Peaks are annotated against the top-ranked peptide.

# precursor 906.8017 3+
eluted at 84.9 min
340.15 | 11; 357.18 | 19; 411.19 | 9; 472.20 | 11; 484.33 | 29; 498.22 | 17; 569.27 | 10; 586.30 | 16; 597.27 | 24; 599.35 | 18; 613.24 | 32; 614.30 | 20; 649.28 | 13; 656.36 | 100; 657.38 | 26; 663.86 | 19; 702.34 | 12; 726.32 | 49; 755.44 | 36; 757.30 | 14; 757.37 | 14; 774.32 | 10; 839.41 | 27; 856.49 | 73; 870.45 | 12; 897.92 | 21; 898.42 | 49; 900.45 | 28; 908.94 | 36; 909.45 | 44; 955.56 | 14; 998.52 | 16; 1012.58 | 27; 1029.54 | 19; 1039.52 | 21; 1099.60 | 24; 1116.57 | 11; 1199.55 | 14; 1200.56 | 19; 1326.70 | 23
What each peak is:
340.15 b3-NH3
357.18 b3
472.20 b4
484.33 y4
599.35 y5
755.44 y7
757.37 b7
856.49 y8
870.45 b8
955.56 y9
998.52 b9
1012.58 y10
1099.60 y11
Top candidate: LENDLATIQVYEETSGVTVGDPVLR
Certainty: 0.99
Monoisotopic mass: 2717.3760 Da
Share of listed intensity explained: 31%
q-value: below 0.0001
Apparently also in the isolation window: QLDAWC(+57.02)SLILDYC(+57.02)R [z=2] - y3 498.22, y4 613.24, b5 614.30, y5 726.32, y6 839.41, y8 1039.52, y9 1199.55

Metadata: Derived from Adineta vaga. Recorded for this sample: material: whole animal soluble protein extract. The protein sample was treated with trypsin for digestion. Data acquired on timsTOF Pro.